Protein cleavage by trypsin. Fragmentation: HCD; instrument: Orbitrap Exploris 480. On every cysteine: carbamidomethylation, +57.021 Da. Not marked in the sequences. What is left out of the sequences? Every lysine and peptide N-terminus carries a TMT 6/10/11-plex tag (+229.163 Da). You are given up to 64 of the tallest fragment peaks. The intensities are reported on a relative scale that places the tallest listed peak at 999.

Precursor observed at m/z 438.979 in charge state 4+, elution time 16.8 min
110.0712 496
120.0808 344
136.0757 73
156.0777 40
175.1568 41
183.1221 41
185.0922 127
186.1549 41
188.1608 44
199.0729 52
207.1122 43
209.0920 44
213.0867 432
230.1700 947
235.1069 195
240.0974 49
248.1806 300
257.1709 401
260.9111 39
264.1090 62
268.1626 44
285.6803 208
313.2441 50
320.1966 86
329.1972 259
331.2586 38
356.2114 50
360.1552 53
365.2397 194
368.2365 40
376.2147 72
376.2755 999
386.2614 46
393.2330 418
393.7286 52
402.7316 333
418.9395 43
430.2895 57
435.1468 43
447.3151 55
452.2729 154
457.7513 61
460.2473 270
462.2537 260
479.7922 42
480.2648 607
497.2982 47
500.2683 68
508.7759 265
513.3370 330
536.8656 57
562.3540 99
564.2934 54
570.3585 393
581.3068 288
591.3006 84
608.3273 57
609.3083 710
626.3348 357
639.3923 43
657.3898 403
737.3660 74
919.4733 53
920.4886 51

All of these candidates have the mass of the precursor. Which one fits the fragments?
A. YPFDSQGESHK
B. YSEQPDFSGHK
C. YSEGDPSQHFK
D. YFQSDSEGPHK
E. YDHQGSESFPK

B = YSEQPDFSGHK. b and y ions with a match: 5 for A, 14 for B, 4 for C, 4 for D and 3 for E.

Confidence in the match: high
Matched peaks: 110.0712 Imm-H; 120.0808 Imm-F; 136.0757 Imm-Y; 185.0922 int PD-CO; 207.1122 int FS-CO; 213.0867 int PD; 230.1700 tag ion; 235.1069 int FS; 257.1709 y2++; 285.6803 y3++; 329.1972 y4++; 360.1552 int PDF; 365.2397 a1+; 376.2755 y1+; 393.2330 b1+; 393.7286 y5-H2O++; 402.7316 y5++; 452.2729 a2+; 460.2473 y6++; 462.2537 b2-H2O+; 480.2648 b2+; 508.7759 y7++; 513.3370 y2+; 564.2934 y8-NH3++; 570.3585 y3+; 581.3068 a3+; 591.3006 b3-H2O+; 609.3083 b3+; 657.3898 y4+; 737.3660 b4+